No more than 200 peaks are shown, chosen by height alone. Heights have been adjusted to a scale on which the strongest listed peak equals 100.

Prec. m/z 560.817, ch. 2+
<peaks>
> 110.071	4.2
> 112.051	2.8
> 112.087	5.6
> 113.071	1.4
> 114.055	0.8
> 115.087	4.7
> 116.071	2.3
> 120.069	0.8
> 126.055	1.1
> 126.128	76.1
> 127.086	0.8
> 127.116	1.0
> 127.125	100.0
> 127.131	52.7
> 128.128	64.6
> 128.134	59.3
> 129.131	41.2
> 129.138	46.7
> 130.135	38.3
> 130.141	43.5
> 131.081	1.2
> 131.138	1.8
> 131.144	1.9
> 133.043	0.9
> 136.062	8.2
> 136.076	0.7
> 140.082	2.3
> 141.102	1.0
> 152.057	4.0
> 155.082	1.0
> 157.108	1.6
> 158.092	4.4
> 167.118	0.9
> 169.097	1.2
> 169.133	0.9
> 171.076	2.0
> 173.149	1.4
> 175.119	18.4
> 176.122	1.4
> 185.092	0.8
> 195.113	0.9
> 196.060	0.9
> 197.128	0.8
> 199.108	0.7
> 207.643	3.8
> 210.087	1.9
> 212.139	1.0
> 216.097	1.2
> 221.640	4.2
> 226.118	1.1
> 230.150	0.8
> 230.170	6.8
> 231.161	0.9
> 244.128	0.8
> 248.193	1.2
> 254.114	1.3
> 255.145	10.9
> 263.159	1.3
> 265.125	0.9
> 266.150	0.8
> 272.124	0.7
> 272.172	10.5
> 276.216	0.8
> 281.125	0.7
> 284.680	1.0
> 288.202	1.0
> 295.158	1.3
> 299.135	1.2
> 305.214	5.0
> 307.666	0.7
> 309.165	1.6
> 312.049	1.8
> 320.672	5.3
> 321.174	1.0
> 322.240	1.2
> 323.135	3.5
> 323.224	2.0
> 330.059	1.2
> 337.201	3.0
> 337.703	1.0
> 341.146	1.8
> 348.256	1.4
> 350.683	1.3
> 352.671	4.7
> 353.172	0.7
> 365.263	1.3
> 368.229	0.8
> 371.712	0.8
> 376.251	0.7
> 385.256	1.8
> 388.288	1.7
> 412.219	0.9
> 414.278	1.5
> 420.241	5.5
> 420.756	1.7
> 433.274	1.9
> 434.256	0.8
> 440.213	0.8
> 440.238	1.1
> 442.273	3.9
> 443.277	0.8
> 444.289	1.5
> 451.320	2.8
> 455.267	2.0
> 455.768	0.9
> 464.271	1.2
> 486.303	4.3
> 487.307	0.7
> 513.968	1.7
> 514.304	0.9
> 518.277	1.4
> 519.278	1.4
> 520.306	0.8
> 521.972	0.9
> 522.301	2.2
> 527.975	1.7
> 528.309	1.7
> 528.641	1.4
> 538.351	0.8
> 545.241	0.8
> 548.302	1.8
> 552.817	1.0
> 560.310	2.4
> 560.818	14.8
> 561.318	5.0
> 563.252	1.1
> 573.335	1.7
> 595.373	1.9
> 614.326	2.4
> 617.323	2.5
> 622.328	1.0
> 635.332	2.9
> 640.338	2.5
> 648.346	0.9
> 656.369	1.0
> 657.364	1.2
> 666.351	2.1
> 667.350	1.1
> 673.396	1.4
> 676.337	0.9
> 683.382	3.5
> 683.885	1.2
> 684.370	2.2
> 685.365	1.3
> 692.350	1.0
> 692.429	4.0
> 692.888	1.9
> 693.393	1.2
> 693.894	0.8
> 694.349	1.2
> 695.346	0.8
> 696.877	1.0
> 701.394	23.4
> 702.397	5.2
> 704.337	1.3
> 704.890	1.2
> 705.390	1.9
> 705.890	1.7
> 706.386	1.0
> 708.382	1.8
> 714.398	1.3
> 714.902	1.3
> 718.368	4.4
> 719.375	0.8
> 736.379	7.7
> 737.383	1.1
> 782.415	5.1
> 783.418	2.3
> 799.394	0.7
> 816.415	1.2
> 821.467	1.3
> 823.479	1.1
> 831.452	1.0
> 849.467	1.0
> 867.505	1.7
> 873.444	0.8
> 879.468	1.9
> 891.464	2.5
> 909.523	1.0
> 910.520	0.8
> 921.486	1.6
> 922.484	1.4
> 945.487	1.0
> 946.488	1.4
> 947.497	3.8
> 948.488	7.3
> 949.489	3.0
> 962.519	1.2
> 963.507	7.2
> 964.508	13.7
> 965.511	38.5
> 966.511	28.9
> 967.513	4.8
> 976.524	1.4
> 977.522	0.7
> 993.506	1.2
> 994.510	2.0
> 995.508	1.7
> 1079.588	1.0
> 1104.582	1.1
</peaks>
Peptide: [TMTpro]-DQSTIPR
How sure: confident
Mods: a TMTpro tag on the N-terminus
Molecular formula: C41[13C]7H82N12[15N]2O16
Share of listed intensity explained: 66%
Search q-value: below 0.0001
Source protein: Serine/threonine-protein kinase SMG1 (SMG1, Q96Q15)
Order not fixed by the main ion series: none
Annotated peaks: 112.087 Imm-R-NH3 | 126.128 reporter ion | 127.125 reporter ion | 127.131 reporter ion | 128.128 reporter ion | 128.134 reporter ion | 129.131 reporter ion | 129.138 reporter ion | 130.135 reporter ion | 130.141 reporter ion | 131.138 reporter ion | 131.144 reporter ion | 157.108 y1-H2O | 158.092 y1-NH3 | 175.119 y1 | 176.122 y1 isotope | 255.145 y2-NH3 | 272.172 y2 | 305.214 whole tag | 368.229 y3-NH3 | 385.256 y3 | 420.241 b1 | 486.303 y4 | 487.307 y4 isotope | 520.306 a2 | 548.302 b2 | 560.818 parent²⁺ | 561.318 parent²⁺ isotope | 573.335 y5 | 617.323 b3-H2O | 635.332 b3 | 683.382 y6-H2O | 684.370 y6-NH3 | 701.394 y6 | 702.397 y6 isotope | 708.382 a4 | 718.368 b4-H2O | 719.375 b4-H2O isotope | 736.379 b4 | 737.383 b4 isotope | 821.467 a5 | 831.452 b5-H2O | 849.467 b5

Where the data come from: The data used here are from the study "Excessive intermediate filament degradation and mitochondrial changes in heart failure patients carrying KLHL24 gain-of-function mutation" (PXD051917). The sample derives from Homo sapiens. Cardiomyocytes were lysed in SDS, reduced, alkylated, digested with trypsin, labelled with TMTpro, pooled and split into 20 high-pH fractions. FFPE heart tissue was digested label-free. Both were run on nanoLC C18 with Orbitrap Exploris 480 DDA. Protein cleavage by trypsin. These are HCD spectra acquired on Orbitrap Exploris 480.